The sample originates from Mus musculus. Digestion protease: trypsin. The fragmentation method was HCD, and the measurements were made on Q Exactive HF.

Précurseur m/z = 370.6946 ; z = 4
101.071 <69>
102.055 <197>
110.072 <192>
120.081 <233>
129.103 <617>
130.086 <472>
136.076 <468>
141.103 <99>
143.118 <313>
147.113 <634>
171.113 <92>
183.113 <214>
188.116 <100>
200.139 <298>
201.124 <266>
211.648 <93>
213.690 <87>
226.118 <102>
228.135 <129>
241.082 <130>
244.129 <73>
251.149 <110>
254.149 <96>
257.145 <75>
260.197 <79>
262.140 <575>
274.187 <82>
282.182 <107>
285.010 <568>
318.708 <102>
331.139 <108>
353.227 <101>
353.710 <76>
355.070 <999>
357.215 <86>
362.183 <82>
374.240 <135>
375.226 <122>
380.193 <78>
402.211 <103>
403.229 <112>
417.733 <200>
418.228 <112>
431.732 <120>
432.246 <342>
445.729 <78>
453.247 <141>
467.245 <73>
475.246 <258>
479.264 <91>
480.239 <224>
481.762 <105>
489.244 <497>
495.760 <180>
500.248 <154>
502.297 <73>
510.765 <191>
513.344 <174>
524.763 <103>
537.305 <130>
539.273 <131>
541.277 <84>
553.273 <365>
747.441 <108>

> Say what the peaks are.
147.113: y1, 262.140: y2, 375.226: y3, 188.116: y3^2, 432.246: y4, 500.248: b4, 402.211: b6^2, 445.729: b7^2, 489.244: b8^2, 524.763: b9^2, 553.273: b10^2, 129.103: y1-18, 130.086: y1-17, 244.129: y2-18, 357.215: y3-18, 481.762: y9-18^2, 539.273: y10-18^2, 480.239: b8-18^2, 201.124: a2, 120.081: Imm-F

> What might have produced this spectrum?
1. DIRDFRSSAGLDK [99%]

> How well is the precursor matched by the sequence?
theoretical_mz=370.6942; error=+1.0 ppm.

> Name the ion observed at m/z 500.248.
m/z 500.248: b4, the first 4 residues (DIRD), charge 1+.